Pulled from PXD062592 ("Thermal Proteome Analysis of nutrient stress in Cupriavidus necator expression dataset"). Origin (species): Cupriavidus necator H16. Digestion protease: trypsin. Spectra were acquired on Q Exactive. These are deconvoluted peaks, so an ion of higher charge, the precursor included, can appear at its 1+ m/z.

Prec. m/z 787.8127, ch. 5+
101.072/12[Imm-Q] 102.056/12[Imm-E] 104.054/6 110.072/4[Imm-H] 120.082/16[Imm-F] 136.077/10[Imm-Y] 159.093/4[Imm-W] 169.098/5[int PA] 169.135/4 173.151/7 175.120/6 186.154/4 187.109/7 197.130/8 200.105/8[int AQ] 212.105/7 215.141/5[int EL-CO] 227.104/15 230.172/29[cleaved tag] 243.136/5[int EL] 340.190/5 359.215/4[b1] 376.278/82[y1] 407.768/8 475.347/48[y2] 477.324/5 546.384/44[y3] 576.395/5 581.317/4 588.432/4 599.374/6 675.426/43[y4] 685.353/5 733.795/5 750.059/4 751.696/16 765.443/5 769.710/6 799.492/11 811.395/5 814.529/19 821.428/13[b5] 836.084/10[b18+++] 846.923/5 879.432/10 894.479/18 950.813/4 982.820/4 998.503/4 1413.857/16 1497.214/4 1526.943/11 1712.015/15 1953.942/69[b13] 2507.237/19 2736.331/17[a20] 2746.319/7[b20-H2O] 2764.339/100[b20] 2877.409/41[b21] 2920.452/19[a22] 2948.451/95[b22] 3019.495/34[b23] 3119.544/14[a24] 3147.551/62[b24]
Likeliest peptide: [+229.1629]-EYLADIDRYHWFDIRPADEELAAQLEAVK[+229.1629], probability 90%
Modified residues: a TMT 6/10/11-plex tag on the N-terminus and a TMT 6/10/11-plex tag on K29
Calculated mass: 3934.0307 Da
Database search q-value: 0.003
Protein: DNA-directed RNA polymerase subunit beta (rpoB, Q0K606)
Location: 1006-1034
Species: Cupriavidus necator
Measured neutral mass: 3934.027 Da